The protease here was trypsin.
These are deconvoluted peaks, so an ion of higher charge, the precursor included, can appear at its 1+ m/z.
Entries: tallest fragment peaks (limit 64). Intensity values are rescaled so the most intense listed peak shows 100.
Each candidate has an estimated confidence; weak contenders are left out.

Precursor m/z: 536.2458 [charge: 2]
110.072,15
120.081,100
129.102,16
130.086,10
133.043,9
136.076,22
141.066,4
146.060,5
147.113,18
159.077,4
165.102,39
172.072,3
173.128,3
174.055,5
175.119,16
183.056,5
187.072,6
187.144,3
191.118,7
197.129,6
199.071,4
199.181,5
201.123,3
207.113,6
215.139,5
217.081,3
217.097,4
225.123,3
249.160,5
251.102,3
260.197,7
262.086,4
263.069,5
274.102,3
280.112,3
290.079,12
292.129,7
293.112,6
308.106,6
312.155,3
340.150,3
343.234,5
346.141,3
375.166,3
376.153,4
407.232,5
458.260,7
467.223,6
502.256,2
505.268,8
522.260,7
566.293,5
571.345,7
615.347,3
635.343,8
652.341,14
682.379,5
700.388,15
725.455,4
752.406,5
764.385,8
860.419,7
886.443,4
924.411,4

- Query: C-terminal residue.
  K = lysine.

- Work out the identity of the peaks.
  120.081 Imm-F | 129.102 y_1-H2O | 130.086 y_1-NH3 | 133.043 Imm-C(cam) | 147.113 y_1 | 260.197 y_2 | 280.112 a_2 | 308.106 b_2 | 343.234 y_3-CH4SO | 376.153 internal IDM[Oxidation] | 407.232 y_3 | 458.260 y_4-CH4SO | 522.260 y_4 | 571.345 y_5-CH4SO | 635.343 y_5 | 700.388 y_6-CH4SO | 764.385 y_6 | 860.419 y_7-CH4SO | 924.411 y_7

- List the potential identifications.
    FC[Carbamidomethyl]EIDM[Oxidation]IK 0.99

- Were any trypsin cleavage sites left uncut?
  Zero.

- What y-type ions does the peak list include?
  y1, y2, y3, y4, y5, y6 and y7.

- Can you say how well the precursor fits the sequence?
  Calculated m/z: 536.2461; error: -0.6 ppm.

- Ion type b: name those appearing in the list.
  b2.